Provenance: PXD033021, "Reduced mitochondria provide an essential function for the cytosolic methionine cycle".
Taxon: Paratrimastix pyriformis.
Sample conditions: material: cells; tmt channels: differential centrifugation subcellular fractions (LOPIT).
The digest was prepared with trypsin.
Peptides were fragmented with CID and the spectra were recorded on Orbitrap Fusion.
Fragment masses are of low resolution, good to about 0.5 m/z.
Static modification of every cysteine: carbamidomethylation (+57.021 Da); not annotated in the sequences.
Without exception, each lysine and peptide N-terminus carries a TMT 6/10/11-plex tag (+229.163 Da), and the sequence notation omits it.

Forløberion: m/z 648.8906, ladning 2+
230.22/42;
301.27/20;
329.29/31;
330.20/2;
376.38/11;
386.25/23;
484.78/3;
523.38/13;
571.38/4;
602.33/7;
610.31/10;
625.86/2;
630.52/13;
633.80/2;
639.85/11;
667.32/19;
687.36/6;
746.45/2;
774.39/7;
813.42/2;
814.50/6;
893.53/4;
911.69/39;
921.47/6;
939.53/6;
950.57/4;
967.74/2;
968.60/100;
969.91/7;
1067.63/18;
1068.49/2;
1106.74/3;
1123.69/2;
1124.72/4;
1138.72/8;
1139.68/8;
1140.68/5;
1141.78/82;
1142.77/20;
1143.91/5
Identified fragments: 968.60 = y7+; 911.69 = y6+; 329.29 = b1+; 386.25 = b2+; 301.27 = a1+; 667.32 = y4+; 630.52 = b4+; 523.38 = y2+; 376.38 = y1+; 639.85 = precursor-H2O++; 610.31 = y3+; 774.39 = b6+; 602.33 = a4+; 814.50 = y5+; 921.47 = b7+; 687.36 = b5+; 950.57 = y7-H2O+; 484.78 = y7++; 746.45 = a6+
Hits:
1) VGPFGSFK - 0.99
Chemical formula: C57[13C]8H99N11[15N]2O14 | Precursor mass error: +1.8 ppm | Matched intensity: 59% | Cleavages seen: 7 of 7 | Organism: Paratrimastix pyriformis | Precursor neutral mass: 1295.767 Da | Order taken from the database: none